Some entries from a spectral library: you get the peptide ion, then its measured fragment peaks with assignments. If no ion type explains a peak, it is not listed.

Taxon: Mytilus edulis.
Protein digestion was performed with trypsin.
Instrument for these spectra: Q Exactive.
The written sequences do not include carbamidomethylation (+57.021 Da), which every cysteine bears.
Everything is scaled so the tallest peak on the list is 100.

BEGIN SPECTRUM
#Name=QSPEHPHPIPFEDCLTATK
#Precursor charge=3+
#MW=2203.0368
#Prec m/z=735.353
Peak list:
198.087 ... 8 <b2-H2O>, 207.124 ... 7 <HP-CO internal>, 217.133 ... 20 <PF-CO internal>, 235.117 ... 21 <HP internal>, 245.128 ... 16 <PF internal>, 248.160 ... 16 <y2>, 364.161 ... 9 <PEH internal>, 374.171 ... 8 <PFE internal>, 398.178 ... 25 <b7-H2O^2>, 420.244 ... 19 <y4>,
561.238 ... 16 <b5-H2O>, 562.226 ... 25 <b5-NH3>, 591.278 ... 29 <y10^2>, 693.355 ... 18 <y6>, 762.312 ... 8 <PFEDCL internal>, 795.356 ... 17 <b7-H2O>, 796.335 ... 49 <b7-NH3>, 813.365 ... 7 <b7>, 934.418 ... 7 <b16-H2O^2>, 937.426 ... 22 <y8>,
994.975 ... 6 <y17^2>, 1084.485 ... 7 <y9>, 1163.539 ... 16 <y10-H2O>, 1181.547 ... 100 <y10>, 1391.681 ... 20 <y12>
END SPECTRUM
Chance of being right: 99%

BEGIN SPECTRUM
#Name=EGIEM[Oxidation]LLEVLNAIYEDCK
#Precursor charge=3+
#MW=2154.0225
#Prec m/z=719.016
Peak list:
228.136 ... 10 <LN internal>, 229.118 ... 7 <EV internal>, 243.134 ... 7 <IE internal>, 277.085 ... 9 <EM[Oxidation] internal>, 299.170 ... 9 <LNA internal>, 307.142 ... 62 <y2>, 422.170 ... 14 <y3>, 533.197 ... 10 <y4-H2O>, 551.214 ... 34 <y4>, 558.218 ... 16 <b5-H2O>,
671.308 ... 29 <b6-H2O>, 689.320 ... 11 <b6>, 714.275 ... 100 <y5>, 802.404 ... 10 <b7>, 827.360 ... 30 <y6>, 931.443 ... 37 <b8>, 1012.448 ... 13 <y8>, 1030.518 ... 10 <b9>
END SPECTRUM
Chance of being right: 99%

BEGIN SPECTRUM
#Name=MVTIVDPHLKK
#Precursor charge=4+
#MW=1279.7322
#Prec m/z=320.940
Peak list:
104.053 ... 41 <Imm-M>, 110.071 ... 45 <Imm-H>, 129.102 ... 89 <y1-H2O>, 130.086 ... 30 <y1-NH3>, 147.112 ... 39 <y1>, 187.107 ... 17 <VD-CO internal>, 203.120 ... 93 <a2>, 207.124 ... 10 <PH-CO internal>, 215.102 ... 12 <VD internal>, 223.155 ... 30 <HL-CO internal>,
231.115 ... 73 <b2>, 235.118 ... 99 <PH internal>, 242.185 ... 16 <LK internal>, 251.149 ... 45 <HL internal>, 257.196 ... 7 <y2-H2O>, 263.178 ... 39 <y4^2>, 275.206 ... 17 <y2>, 311.704 ... 100 <y5^2>, 314.152 ... 80 <b3-H2O>, 332.163 ... 52 <b3>,
348.202 ... 15 <PHL internal>, 350.144 ... 9 <DPH internal>, 369.217 ... 14 <y6^2>, 379.243 ... 10 <HLK internal>, 388.290 ... 27 <y3>, 427.237 ... 19 <b4-H2O>, 476.295 ... 11 <PHLK internal>, 507.339 ... 7 <y4-H2O>, 525.349 ... 40 <y4>, 622.401 ... 33 <y5>
END SPECTRUM
Chance of being right: 99%

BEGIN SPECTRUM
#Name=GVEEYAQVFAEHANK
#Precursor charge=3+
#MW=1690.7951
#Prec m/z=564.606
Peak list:
120.080 ... 47 <Imm-F>, 129.102 ... 100 <a2>, 130.086 ... 11 <y1-NH3>, 136.075 ... 51 <Imm-Y>, 147.112 ... 16 <y1>, 157.096 ... 21 <b2>, 200.102 ... 19 <AQ internal>, 207.112 ... 10 <YA-CO internal>, 231.096 ... 15 <EE-CO internal>, 235.106 ... 11 <YA internal>,
241.081 ... 12 <EE-H2O internal>, 259.091 ... 21 <EE internal>, 261.155 ... 9 <y2>, 267.107 ... 10 <EH internal>, 332.192 ... 11 <y3>, 338.144 ... 11 <AEH internal>, 363.165 ... 17 <YAQ internal>, 469.250 ... 24 <y4>, 485.211 ... 10 <FAEH internal>, 513.259 ... 8 <y9-H2O^2>,
513.750 ... 10 <y9-NH3^2>, 598.292 ... 14 <y5>, 669.331 ... 28 <y6>, 799.371 ... 8 <y7-NH3>, 816.395 ... 61 <y7>, 915.465 ... 37 <y8>, 1026.498 ... 12 <y9-NH3>, 1043.526 ... 13 <y9>, 1114.556 ... 9 <y10>
END SPECTRUM
Chance of being right: 99%

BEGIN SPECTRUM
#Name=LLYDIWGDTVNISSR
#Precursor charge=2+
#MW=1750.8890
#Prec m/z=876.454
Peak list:
136.075 ... 33 <Imm-Y>, 159.091 ... 6 <Imm-W>, 175.119 ... 6 <y1>, 199.180 ... 40 <a2>, 201.123 ... 4 <TV internal>, 227.175 ... 36 <b2>, 229.118 ... 4 <DI internal>, 249.159 ... 4 <LY-CO internal>, 251.100 ... 3 <YD-CO internal>, 262.149 ... 2 <y2>,
272.176 ... 5 <IW-CO internal>, 277.152 ... 3 <LY internal>, 279.097 ... 16 <YD internal>, 300.170 ... 5 <IW internal>, 349.182 ... 10 <y3>, 392.180 ... 30 <LYD internal>, 415.197 ... 4 <DIW internal>, 505.266 ... 30 <b4>, 576.304 ... 12 <y5>, 675.379 ... 4 <y6>,
776.426 ... 36 <y7>, 891.452 ... 16 <y8>, 948.472 ... 89 <y9>, 1116.541 ... 6 <y10-H2O>, 1117.528 ... 4 <y10-NH3>, 1134.550 ... 100 <y10>, 1247.640 ... 21 <y11>, 1362.667 ... 18 <y12>, 1363.671 ... 19 <y12 iso1>, 1525.725 ... 14 <y13>,
1526.728 ... 16 <y13 iso1>
END SPECTRUM
Chance of being right: 99%

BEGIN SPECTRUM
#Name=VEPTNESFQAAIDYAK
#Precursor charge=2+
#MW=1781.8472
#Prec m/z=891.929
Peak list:
129.102 ... 33 <y1-H2O>, 130.086 ... 16 <y1-NH3>, 136.075 ... 29 <Imm-Y>, 147.112 ... 34 <y1>, 171.112 ... 30 <PT-CO internal>, 181.096 ... 15 <PT-H2O internal>, 199.107 ... 38 <PT internal>, 200.139 ... 8 <y2-H2O>, 201.122 ... 38 <a2>, 216.097 ... 12 <TN internal>,
218.150 ... 27 <y2>, 226.082 ... 9 <NE-H2O internal>, 229.117 ... 16 <b2>, 244.091 ... 25 <NE internal>, 295.139 ... 26 <PTN-H2O internal>, 313.149 ... 39 <PTN internal>, 381.212 ... 49 <y3>, 392.181 ... 8 <IDY internal>, 442.192 ... 51 <EPTN internal>, 496.238 ... 63 <y4>,
609.326 ... 46 <y5>, 680.363 ... 54 <y6>, 751.399 ... 67 <y7>, 769.359 ... 33 <y14-NH3^2>, 777.873 ... 62 <y14^2>, 862.421 ... 15 <y8-NH3>, 879.454 ... 43 <y8>, 1026.516 ... 67 <y9>, 1113.556 ... 100 <y10>, 1242.601 ... 39 <y11>,
1356.636 ... 48 <y12>, 1457.678 ... 32 <y13>, 1554.740 ... 36 <y14>
END SPECTRUM
Chance of being right: 99%